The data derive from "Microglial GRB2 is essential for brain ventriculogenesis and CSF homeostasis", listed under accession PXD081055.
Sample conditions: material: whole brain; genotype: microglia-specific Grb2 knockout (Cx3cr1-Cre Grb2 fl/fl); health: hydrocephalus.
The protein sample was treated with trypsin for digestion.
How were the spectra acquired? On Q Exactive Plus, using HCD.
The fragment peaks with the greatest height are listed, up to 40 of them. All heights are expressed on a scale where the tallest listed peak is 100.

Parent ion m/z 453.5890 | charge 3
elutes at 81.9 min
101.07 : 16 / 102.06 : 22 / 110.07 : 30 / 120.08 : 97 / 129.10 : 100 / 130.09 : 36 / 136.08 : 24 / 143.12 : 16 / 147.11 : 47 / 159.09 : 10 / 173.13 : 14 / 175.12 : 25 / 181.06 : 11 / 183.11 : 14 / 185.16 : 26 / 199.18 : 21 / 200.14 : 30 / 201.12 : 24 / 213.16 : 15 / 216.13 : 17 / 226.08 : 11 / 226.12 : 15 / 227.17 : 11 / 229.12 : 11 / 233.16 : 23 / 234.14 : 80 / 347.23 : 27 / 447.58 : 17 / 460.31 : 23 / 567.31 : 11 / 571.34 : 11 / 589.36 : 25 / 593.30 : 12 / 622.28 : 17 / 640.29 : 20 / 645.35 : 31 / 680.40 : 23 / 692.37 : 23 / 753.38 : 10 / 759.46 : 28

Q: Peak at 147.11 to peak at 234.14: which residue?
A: Difference 87.03, in line with serine (S) (residue mass 87.03).

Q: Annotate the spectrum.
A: a1 101.07; Imm-E 102.06; y1-H2O 129.10; y1-NH3 130.09; y1 147.11; y2-H2O 216.13; b2-H2O 226.08; y2 234.14; y3 347.23; prec-H2O^3 447.58; y4 460.31; y5-H2O 571.34; y5 589.36; b6-NH3 640.29; b7-NH3 753.38; y7 759.46

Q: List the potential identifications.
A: QDLDKGLELISK, near certain, 99%

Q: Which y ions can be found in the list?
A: y1, y2, y3, y4, y5 and y7.